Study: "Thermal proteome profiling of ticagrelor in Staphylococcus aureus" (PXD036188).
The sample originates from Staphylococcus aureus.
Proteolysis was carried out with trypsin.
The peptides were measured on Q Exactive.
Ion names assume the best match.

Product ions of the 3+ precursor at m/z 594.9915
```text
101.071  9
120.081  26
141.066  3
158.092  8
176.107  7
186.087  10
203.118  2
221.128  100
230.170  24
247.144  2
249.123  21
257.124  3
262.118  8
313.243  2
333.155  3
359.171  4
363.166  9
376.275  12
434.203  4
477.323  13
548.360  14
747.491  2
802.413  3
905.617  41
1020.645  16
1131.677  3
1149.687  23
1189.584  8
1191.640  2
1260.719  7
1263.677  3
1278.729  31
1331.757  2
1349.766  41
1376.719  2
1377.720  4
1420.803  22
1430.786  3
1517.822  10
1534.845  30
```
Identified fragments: 221.128 is a2, 905.617 is y4, 1349.766 is y8, 1278.729 is y7, 1534.845 is y10, 120.081 is F immonium, 230.170 is whole tag, 1149.687 is y6, 1420.803 is y9, 249.123 is b2, 1020.645 is y5, 548.360 is y3, 477.323 is y2, 376.275 is y1, 186.087 is int(NA), 1517.822 is y10-NH3, 363.166 is b3, 158.092 is int(NA-CO), 262.118 is int(FN), 1260.719 is y7-H2O, 434.203 is b4, 1131.677 is y6-H2O, 257.124 is int(NAA), 333.155 is int(FNA), 1331.757 is y8-H2O
Top candidate: TFNAAEEDK[TMT6plex]ATK[TMT6plex]
How sure: 99%
Modifications: a TMT 6/10/11-plex tag on K9 and a TMT 6/10/11-plex tag on K12
Elemental formula: C72[13C]8H129N17[15N]2O26
Calculated mass: 1781.9565 Da
Cleavages seen: 10 of 11